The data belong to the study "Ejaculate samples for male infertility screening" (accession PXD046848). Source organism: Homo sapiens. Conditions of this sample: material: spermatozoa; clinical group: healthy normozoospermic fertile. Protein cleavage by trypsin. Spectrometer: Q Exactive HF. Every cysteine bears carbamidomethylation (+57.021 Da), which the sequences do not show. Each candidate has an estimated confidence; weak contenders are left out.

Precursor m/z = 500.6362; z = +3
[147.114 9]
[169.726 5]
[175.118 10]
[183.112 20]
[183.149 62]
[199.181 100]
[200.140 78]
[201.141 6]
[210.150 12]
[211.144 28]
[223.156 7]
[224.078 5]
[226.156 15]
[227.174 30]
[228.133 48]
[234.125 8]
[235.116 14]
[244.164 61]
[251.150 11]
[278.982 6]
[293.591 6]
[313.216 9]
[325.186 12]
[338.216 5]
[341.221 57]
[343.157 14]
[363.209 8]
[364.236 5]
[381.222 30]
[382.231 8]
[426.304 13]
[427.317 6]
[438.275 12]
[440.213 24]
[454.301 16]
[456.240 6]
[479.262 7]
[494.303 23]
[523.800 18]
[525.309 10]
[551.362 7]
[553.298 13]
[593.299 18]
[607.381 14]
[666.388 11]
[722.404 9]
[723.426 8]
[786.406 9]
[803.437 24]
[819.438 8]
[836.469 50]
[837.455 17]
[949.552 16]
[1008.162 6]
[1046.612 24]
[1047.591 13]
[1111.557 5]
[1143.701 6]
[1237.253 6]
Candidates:
  LLNIPINDIIHPK (0.99)
Modifications: none
Chemical formula: C70H118N18O18
Monoisotopic mass: 1498.8871 Da
Precursor error: -0.3 ppm
Explained intensity: 74%
Backbone bonds with an ion: 10 of 12
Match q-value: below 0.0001
Protein's organism: Homo sapiens
Order taken from the database: N7-D8
Peak identities: y1 (147.11); y2 (244.16); y3 (381.22); y4 (494.30); y5 (607.38); y7 (836.47); y8 (949.55); y9 (1046.61); y9++ (523.80); b2 (227.17); b3 (341.22); b4 (454.30); b5 (551.36); y2-H2O (226.16); y7-NH3 (819.44); a2 (199.18); a4 (426.30); internal IP-CO (183.15); internal LN-CO (200.14); internal IP (211.14); internal IH-CO (223.16); internal LN (228.13); internal HP (235.12); internal IH (251.15); internal NIP (325.19); internal IIH (364.24); internal PIND (440.21); internal INDI (456.24); internal DIIH (479.26); internal PINDI (553.30)